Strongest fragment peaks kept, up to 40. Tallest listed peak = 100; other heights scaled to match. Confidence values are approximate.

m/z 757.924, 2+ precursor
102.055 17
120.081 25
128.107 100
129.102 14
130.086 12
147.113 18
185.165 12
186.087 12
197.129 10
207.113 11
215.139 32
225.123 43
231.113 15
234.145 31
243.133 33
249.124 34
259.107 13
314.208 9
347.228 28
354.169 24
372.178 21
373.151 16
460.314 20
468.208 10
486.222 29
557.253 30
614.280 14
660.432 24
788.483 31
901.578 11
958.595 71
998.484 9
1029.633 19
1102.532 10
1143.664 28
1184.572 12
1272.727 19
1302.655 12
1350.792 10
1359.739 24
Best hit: [Acetyl]-LSENAGIQSLLLSK
Conf.: very high, 99%
Modified residues: acetylation on the N-terminus | Elemental formula: C66H115N17O23 | Calculated monoisotopic mass: 1513.8352 Da | Protein: Ankycorbin (RAI14, Q9P0K7) | Taxon: Homo sapiens | Observed mass: 1513.833 Da | Order taken from the database: S9-L10
What each peak is:
102.055 17 E immonium
120.081 25 unknown
128.107 100 a1
129.102 14 y1-H2O
130.086 12 y1-NH3
147.113 18 y1
185.165 12 unknown
186.087 12 int. NA
197.129 10 unknown
207.113 11 unknown
215.139 32 a2
225.123 43 b2-H2O
231.113 15 unknown
234.145 31 y2
243.133 33 b2
249.124 34 unknown
259.107 13 unknown
314.208 9 int. SLL
347.228 28 y3
354.169 24 b3-H2O
372.178 21 b3
373.151 16 unknown
460.314 20 y4
468.208 10 b4-H2O
486.222 29 b4
557.253 30 b5
614.280 14 b6
660.432 24 y6
788.483 31 y7
901.578 11 y8
958.595 71 y9
998.484 9 unknown
1029.633 19 y10
1102.532 10 unknown
1143.664 28 y11
1184.572 12 unknown
1272.727 19 y12
1302.655 12 unknown
1350.792 10 unknown
1359.739 24 y13

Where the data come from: The sample was sourced from Homo sapiens. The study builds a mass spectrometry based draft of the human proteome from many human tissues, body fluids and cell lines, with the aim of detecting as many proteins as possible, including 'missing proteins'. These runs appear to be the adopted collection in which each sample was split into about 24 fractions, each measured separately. Enzymatic digestion was performed using trypsin. Method used for fragmentation: HCD.